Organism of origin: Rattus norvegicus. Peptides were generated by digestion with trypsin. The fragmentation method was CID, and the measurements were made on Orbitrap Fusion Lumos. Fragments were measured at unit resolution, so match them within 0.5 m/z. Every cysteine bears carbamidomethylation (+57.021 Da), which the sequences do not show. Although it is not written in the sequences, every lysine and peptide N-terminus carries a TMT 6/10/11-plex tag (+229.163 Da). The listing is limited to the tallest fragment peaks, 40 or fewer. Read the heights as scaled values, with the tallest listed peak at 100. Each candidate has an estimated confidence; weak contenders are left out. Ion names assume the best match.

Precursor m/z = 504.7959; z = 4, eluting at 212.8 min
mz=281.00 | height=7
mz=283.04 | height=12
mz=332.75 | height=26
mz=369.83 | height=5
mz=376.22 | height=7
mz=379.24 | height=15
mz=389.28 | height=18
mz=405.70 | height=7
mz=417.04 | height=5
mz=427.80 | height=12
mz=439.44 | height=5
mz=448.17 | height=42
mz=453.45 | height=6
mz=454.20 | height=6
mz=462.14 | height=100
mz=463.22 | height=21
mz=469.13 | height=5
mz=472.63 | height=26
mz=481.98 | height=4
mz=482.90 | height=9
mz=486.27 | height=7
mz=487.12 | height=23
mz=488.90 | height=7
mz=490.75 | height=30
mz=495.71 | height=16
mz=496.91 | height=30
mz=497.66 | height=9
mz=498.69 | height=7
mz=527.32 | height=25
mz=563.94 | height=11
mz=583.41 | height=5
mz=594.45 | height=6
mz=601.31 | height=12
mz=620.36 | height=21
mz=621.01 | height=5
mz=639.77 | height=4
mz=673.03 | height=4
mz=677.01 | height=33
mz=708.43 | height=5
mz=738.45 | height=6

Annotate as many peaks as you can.
389.28 = y3 +LTR, 601.31 = y5 +VL, 738.45 = y6 +H, 563.94 = y9 2+ +DCI, 620.36 = y10 2+ +L, 677.01 = y11 2+ +L, 527.32 = b3 +SPL, 332.75 = b4 2+ +H, 639.77 = b9 2+, 708.43 = b10 2+ +H

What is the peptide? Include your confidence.
SPLHLLDCIHVLLTR
Confidence: 99%
Other contenders: none found

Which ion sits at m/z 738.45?
What appears at m/z 738.45 is y6, namely the last 6 residues (HVLLTR), charge 1+.

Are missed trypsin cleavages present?
It has none.

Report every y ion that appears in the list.
y3, y5, y6, y9, y10 and y11.